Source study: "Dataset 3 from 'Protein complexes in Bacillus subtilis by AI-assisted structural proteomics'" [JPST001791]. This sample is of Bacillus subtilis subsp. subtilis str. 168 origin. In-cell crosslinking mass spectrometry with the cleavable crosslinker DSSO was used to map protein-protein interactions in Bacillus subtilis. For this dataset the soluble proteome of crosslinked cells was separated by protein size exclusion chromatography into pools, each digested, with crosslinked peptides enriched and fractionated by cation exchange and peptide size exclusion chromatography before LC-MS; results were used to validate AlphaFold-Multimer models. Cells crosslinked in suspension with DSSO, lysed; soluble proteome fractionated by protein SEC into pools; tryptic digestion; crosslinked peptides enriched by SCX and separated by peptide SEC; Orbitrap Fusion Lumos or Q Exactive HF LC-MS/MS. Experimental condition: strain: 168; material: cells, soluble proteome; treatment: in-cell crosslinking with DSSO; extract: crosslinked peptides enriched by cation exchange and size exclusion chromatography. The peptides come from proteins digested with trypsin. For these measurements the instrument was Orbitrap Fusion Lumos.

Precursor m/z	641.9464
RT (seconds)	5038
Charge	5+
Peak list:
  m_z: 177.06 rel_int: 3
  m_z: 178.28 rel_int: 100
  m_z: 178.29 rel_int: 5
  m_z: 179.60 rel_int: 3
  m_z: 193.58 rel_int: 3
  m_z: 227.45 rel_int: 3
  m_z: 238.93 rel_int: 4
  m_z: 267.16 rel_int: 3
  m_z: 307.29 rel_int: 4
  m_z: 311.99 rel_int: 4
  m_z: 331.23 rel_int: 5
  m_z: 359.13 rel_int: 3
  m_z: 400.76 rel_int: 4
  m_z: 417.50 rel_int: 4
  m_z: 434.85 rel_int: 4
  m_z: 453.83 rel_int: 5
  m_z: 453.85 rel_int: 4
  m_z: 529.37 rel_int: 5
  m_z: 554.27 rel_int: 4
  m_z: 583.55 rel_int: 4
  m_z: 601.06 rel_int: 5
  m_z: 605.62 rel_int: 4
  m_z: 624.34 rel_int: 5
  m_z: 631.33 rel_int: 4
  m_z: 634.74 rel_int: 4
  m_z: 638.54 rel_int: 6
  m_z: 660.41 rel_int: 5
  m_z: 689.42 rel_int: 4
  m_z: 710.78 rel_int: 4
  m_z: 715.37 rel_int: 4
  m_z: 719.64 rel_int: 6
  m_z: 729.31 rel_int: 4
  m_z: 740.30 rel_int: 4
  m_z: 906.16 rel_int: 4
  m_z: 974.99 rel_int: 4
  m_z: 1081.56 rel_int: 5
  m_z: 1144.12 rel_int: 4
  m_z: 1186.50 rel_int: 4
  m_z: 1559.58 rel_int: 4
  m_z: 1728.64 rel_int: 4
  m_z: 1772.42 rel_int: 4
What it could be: {"EAIDTLKGEGPEDLHELVLTLGSQMVVLAK": 0.60}
Measured neutral mass: 3204.696 Da
Annotation: 331.23 is y3, 529.37 is y5, 638.54 is parent-NH3(5+), 660.41 is y6